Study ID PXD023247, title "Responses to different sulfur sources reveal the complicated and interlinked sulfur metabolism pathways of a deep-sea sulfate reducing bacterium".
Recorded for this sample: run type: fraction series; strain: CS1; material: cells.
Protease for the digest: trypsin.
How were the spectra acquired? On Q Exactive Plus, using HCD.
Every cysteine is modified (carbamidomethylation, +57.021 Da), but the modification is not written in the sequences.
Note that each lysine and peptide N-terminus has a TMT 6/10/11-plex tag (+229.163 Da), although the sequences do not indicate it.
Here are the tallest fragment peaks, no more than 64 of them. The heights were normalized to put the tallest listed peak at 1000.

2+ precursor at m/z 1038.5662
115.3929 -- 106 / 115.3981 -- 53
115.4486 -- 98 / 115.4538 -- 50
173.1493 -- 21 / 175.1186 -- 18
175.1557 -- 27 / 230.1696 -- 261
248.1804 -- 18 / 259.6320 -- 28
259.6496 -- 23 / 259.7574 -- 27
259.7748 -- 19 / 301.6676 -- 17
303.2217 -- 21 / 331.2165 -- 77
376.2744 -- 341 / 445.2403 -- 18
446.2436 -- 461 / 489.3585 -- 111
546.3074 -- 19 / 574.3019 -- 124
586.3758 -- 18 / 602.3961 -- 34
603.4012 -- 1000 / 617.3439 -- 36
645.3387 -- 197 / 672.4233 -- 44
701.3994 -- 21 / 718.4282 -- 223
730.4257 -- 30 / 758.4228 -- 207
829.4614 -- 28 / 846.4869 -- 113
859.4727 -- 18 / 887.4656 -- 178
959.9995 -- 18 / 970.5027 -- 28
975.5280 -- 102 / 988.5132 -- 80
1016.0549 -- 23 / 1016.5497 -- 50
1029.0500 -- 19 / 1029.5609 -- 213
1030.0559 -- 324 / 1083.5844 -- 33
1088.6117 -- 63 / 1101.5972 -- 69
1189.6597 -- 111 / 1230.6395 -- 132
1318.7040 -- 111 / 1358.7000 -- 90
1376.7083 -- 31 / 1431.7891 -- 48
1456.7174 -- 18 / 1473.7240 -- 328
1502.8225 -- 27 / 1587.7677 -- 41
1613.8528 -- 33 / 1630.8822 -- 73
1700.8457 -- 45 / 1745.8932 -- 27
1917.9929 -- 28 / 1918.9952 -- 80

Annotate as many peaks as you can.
{"intact tag": 230.1696, "a1": 303.2217, "b1": 331.2165, "y1": 376.2744, "b2": 446.2436, "y2": 489.3585, "a3": 546.3074, "b3": 574.3019, "y3-17": 586.3758, "y3": 603.4012, "a4": 617.3439, "b4": 645.3387, "y4-17": 701.3994, "y4": 718.4282, "a5": 730.4257, "b5": 758.4228, "y5-17": 829.4614, "y5": 846.4869, "a6": 859.4727, "b6": 887.4656, "b7-18": 970.5027, "y6": 975.5280, "b7": 988.5132, "parent-18^2": 1029.5609, "parent-17^2": 1030.0559, "b8-18": 1083.5844, "y7": 1088.6117, "b8": 1101.5972, "y8": 1189.6597, "b9": 1230.6395, "y9": 1318.7040, "b10": 1358.7000, "y10": 1431.7891, "b11": 1473.7240, "y11": 1502.8225, "b12": 1587.7677, "y12-17": 1613.8528, "y12": 1630.8822, "b13": 1700.8457, "y13": 1745.8932}

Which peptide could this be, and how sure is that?
1. TDQAIETLEQN[Deamidated]NIK 99%

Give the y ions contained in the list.
y1, y2, y3, y4, y5, y6, y7, y8, y9, y10, y11, y12 and y13.

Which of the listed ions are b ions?
b1, b2, b3, b4, b5, b6, b7, b8, b9, b10, b11, b12 and b13.